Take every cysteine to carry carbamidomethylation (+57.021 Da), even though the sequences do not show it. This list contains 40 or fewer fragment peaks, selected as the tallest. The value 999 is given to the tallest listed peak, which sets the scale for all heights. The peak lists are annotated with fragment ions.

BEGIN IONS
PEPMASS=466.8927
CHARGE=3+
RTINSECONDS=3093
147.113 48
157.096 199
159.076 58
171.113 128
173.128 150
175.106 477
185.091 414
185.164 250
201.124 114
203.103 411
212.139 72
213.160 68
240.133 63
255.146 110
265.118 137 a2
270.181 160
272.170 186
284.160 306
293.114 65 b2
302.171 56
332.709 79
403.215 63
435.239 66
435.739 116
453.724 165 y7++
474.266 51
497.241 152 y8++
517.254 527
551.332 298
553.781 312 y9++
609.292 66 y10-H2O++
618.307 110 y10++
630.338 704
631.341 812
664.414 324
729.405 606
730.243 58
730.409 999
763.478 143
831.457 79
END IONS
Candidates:
- YELSPEAYDRR (0.90)
Modified residues: none
Elemental formula: C61H91N17O21
Monoisotopic mass: 1397.6575 Da
Matched intensity: 11%
Bond coverage: 4 of 10
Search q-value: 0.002
Order not fixed by the main ion series: P5-R11
Apparently also in the isolation window: TTVINMPR (2+, m/z 466.25): 203.103 [b2], 272.170 [y2], 302.171 [b3], 403.215 [y3], 517.254 [y4], 630.338 [y5], 729.405 [y6]

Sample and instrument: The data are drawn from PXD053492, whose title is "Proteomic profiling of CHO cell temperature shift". Organism: Cricetulus griseus. Digestion was done with trypsin. Which instrument and fragmentation? Orbitrap Eclipse and HCD.